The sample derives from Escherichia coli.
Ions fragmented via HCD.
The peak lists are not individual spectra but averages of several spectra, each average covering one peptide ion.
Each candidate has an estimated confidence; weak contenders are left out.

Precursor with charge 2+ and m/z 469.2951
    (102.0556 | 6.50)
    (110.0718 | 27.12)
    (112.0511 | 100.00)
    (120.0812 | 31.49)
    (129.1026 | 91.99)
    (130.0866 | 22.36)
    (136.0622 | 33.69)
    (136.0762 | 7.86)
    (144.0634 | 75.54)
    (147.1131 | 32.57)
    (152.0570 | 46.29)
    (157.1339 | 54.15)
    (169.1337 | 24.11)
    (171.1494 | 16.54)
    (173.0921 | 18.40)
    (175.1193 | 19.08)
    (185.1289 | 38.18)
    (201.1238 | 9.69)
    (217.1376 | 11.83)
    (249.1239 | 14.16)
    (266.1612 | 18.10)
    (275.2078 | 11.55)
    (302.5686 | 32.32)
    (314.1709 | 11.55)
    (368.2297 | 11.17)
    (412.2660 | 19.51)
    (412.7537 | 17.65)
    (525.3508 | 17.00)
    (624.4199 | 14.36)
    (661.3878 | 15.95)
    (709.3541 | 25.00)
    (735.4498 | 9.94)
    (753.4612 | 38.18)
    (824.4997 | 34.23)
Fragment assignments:
147.11  y1
275.21  y2
412.27  y3
525.35  y4
624.42  y5
753.46  y6
824.50  y7
412.75  y7^2
185.13  b2
314.17  b3
129.10  y1-18
130.09  y1-17
735.45  y6-18
368.23  y6-18^2
157.13  a2
102.06  imm(E)
110.07  imm(H)
Peptide call: LAEVLHKK (prob. 0.99)
Elemental formula: C43H76N12O11; Calculated monoisotopic mass: 936.5757 Da; Explained intensity: 48%; Bond coverage: 7 of 7; Stretches of unproven order: none